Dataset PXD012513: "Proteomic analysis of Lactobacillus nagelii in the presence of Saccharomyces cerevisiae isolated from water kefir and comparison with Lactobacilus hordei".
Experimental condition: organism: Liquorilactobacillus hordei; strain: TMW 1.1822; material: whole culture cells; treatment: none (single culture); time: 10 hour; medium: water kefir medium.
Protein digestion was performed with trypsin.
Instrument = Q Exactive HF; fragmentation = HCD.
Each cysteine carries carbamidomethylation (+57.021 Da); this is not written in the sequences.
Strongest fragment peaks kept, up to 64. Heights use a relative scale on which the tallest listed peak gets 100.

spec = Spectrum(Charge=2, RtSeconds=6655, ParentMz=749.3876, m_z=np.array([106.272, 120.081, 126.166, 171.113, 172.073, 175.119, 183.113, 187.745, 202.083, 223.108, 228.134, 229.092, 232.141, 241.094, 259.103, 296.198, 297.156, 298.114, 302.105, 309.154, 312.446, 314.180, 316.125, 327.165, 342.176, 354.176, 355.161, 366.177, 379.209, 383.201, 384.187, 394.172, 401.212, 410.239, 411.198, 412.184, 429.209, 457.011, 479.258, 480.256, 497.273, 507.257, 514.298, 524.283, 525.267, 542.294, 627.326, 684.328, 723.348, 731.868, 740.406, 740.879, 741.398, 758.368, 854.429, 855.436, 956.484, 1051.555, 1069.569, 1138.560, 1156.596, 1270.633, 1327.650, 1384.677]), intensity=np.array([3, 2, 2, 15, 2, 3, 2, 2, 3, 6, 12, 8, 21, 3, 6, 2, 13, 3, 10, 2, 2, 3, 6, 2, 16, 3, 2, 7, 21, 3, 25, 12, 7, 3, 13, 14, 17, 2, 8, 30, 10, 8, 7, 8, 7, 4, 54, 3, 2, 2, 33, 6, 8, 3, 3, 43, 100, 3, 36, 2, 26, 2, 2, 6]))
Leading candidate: LGGNSLTDIFTFGR (prob. 0.99)
Chemical formula: C67H104N18O21
Calculated monoisotopic mass: 1496.7623 Da
Precursor error: -1.1 ppm
Share of listed intensity explained: 79%
Cleavages seen: 13 of 13
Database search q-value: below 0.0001
Source protein: Urocanate reductase (BSQ49_01200, A0A3Q8CL48)
Order not shown by the fragments: none
Matched peaks:
175.119: y1
232.141: y2
379.209: y3
480.256: y4
627.326: y5
740.406: y6
855.436: y7
956.484: y8
1069.569: y9
1156.596: y10
1270.633: y11
1384.677: y13
171.113: b2
228.134: b3
342.176: b4
429.209: b5
542.294: b6
758.368: b8
1051.555: y9-H2O
684.328: y13-NH3++
411.198: b5-H2O
412.184: b5-NH3
524.283: b6-H2O
525.267: b6-NH3
854.429: b9-NH3
314.180: a4
401.212: a5
514.298: a6
740.879: prec-NH3++
172.073: int GN
202.083: int NS
229.092: int GGN
241.094: int GNS-H2O
259.103: int GNS
316.125: int GGNS
120.081: immonium F